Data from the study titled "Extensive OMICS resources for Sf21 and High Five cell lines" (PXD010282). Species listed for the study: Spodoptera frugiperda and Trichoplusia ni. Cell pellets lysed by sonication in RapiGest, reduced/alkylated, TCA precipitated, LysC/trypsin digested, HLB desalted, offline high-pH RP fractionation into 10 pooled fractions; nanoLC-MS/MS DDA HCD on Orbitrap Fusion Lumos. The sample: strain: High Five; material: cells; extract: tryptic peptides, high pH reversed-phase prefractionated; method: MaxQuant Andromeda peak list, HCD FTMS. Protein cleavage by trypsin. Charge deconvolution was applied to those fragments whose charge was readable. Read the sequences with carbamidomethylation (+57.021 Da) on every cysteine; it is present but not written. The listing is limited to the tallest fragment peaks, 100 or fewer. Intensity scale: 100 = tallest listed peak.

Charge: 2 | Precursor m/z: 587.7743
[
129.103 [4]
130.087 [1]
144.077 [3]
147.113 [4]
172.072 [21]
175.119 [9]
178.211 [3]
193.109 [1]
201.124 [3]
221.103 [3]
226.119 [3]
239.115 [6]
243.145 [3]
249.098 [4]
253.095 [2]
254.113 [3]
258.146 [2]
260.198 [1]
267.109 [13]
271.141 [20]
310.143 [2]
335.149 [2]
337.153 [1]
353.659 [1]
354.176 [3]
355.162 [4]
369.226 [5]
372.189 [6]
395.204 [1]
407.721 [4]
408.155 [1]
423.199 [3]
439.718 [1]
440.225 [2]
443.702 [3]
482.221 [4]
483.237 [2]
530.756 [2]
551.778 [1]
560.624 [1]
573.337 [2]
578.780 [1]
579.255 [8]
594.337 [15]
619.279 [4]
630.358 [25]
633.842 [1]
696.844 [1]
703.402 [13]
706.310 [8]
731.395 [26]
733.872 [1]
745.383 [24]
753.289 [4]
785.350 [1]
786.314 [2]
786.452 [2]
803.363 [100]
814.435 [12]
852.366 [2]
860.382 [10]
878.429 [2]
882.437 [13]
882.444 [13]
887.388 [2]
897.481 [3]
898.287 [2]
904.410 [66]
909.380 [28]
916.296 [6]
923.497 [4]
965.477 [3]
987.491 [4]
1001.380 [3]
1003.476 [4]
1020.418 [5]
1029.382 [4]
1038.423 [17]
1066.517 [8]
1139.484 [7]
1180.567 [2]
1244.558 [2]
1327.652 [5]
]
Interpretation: NGVTPSHFCR - 99%
Molecular formula: C49H75N17O15S; Calculated mass: 1173.5349 Da; Mass error: -0.7 ppm; Intensity explained: 44%; Bonds covered: 9 of 9; Neutral mass: 1173.534 Da; Residues whose order the peaks leave open: none
Identified fragments:
144.077	a2
172.072	b2
175.119	y1
201.124	VT internal
243.145	a3
254.113	b3-NH3
258.146	GVT internal
271.141	b3
335.149	y2
353.659	y5++
354.176	b4-H2O
355.162	b4-NH3
372.189	b4
423.199	TPSH internal
443.702	y7-H2O++
482.221	y3
530.756	y9++
619.279	y4
706.310	y5
785.350	y6-H2O
803.363	y6
887.388	y7-NH3
904.410	y7
1003.476	y8